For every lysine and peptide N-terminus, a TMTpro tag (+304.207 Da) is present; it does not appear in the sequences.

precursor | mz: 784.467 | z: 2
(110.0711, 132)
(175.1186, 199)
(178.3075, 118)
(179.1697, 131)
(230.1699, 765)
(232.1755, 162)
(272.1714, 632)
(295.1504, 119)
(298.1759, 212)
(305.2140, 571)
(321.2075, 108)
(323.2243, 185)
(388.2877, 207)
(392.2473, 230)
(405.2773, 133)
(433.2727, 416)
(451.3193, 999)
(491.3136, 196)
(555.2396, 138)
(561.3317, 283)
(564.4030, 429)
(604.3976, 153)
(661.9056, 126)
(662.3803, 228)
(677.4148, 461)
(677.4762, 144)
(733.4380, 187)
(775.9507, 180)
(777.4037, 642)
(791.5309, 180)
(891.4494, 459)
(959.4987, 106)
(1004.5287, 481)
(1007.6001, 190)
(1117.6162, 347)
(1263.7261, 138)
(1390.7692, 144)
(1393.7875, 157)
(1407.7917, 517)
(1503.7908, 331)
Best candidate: QQTDNLLK (prob. 99%)
Formula: C56[13C]14H120N14[15N]4O21
Calculated mass: 1566.9227 Da
Explained intensity: 48%
Protein's organism: Mus musculus
Observed mass: 1566.919 Da
Order not shown by the fragments: none
Fragment assignments:
m/z 451.32: y1+
m/z 777.40: b4+
m/z 305.21: cleaved tag
m/z 1004.53: b6+
m/z 891.45: b5+
m/z 564.40: y2+
m/z 433.27: b1+
m/z 1117.62: b7+
m/z 561.33: b2+
m/z 662.38: b3+
m/z 1007.60: y6+
m/z 791.53: y4+
m/z 775.95: p-NH3++
m/z 405.28: a1+

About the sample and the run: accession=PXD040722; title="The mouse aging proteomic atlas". Species sampled: Mus musculus. Experimental condition: strain: C57BL/6J; genotype: wild type; mixed in run: ages 6, 15, 24 and 30 months. For digestion, trypsin was used. Spectrometer: Orbitrap Fusion Lumos.